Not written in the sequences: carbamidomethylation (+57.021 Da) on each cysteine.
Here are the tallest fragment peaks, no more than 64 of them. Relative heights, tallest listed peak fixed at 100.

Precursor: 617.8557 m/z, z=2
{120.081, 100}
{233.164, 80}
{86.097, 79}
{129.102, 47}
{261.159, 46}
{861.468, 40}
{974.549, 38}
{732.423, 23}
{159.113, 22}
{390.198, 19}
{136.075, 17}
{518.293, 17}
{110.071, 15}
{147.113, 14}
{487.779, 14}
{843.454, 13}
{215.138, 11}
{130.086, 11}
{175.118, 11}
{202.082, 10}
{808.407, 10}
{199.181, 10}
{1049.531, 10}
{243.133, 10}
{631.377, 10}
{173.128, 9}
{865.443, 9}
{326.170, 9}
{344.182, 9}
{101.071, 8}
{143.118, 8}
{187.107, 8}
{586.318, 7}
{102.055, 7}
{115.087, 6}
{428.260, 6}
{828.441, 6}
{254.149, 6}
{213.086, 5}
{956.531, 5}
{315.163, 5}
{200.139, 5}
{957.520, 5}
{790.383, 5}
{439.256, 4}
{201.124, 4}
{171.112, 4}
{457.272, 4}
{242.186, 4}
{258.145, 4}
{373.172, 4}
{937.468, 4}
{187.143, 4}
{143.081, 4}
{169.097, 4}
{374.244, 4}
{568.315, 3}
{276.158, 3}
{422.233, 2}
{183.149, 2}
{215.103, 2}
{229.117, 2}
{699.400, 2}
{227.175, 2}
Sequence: FLIETLKNEK
Match probability: 99%
Mods: none; Theoretical neutral mass: 1233.6969 Da; Error: -0.0 ppm; Share of listed intensity explained: 74%; Bonds covered: 8 of 9; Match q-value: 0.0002; Organism: Mytilus edulis; Precursor neutral mass: 1233.697 Da
Identified fragments:
{120.081, 100} immonium F
{233.164, 80} a2+
{86.097, 79} immonium L/I
{129.102, 47} y1-H2O+
{261.159, 46} b2+
{861.468, 40} y7+
{974.549, 38} y8+
{732.423, 23} y6+
{159.113, 22} ?
{390.198, 19} y3+
{136.075, 17} ?
{518.293, 17} y4+
{110.071, 15} ?
{147.113, 14} y1+
{487.779, 14} y8++
{843.454, 13} y7-H2O+
{215.138, 11} internal TL
{130.086, 11} y1-NH3+
{175.118, 11} ?
{202.082, 10} ?
{808.407, 10} ?
{199.181, 10} internal LI-CO
{1049.531, 10} ?
{243.133, 10} internal IE
{631.377, 10} y5+
{173.128, 9} ?
{865.443, 9} ?
{326.170, 9} internal IET-H2O
{344.182, 9} internal IET
{101.071, 8} ?
{143.118, 8} ?
{187.107, 8} ?
{586.318, 7} b5-H2O+
{102.055, 7} immonium E
{115.087, 6} ?
{428.260, 6} ?
{828.441, 6} ?
{254.149, 6} ?
{213.086, 5} ?
{956.531, 5} ?
{315.163, 5} ?
{200.139, 5} ?
{957.520, 5} y8-NH3+
{790.383, 5} ?
{439.256, 4} ?
{201.124, 4} ?
{171.112, 4} ?
{457.272, 4} ?
{242.186, 4} internal LK
{258.145, 4} y2-H2O+
{373.172, 4} y3-NH3+
{937.468, 4} ?
{187.143, 4} internal TL-CO
{143.081, 4} ?
{169.097, 4} ?
{374.244, 4} b3+
{568.315, 3} ?
{276.158, 3} y2+
{422.233, 2} y7-H2O++
{183.149, 2} ?
{215.103, 2} ?
{229.117, 2} ?
{699.400, 2} ?
{227.175, 2} internal LI

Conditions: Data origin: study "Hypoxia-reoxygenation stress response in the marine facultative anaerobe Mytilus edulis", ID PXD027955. Sample source (organism): Mytilus edulis. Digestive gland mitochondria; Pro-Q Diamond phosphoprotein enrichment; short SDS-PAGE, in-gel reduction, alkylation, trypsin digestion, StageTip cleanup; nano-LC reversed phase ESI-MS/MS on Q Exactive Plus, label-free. Experimental condition: material: digestive gland mitochondria; extract: phosphoprotein enrichment; treatment: hypoxia-reoxygenation (10 min anoxia, 15 min reoxygenation). Peptides were generated by digestion with trypsin.